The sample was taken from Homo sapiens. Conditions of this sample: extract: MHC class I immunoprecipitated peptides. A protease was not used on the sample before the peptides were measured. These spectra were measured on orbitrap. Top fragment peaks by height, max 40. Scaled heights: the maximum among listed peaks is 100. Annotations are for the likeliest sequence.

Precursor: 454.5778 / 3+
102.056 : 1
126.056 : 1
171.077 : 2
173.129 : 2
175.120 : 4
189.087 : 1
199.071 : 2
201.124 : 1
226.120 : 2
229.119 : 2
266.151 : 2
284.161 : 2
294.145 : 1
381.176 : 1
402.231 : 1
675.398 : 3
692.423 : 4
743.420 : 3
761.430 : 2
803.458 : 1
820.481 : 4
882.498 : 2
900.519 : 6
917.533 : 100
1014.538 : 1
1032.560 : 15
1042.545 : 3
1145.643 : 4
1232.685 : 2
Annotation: 102.056 is a(1); 173.129 is internal SI-CO; 175.120 is y(1); 189.087 is a(2); 199.071 is b(2)-H2O; 201.124 is internal SI; 226.120 is internal PQ; 229.119 is internal ID; 402.231 is y(6)-NH3^2; 675.398 is y(5)-NH3; 692.423 is y(5); 743.420 is internal PQFTIR; 803.458 is y(6)-NH3; 820.481 is y(6); 917.533 is y(7); 1032.560 is y(8); 1145.643 is y(9); 1232.685 is y(10)
Likeliest peptide: ESIDPQFTIRR, probability 0.99
Mods: none
Elemental formula: C59H96N18O19
Error: +1.2 ppm
Intensity explained: 87%
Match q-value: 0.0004
Protein: Leucine-rich repeat and calponin homology domain-containing protein 1 (LRCH1, Q9Y2L9)
Position in protein: 561-571
Observed mass: 1360.712 Da
Order not shown by the fragments: F7-R10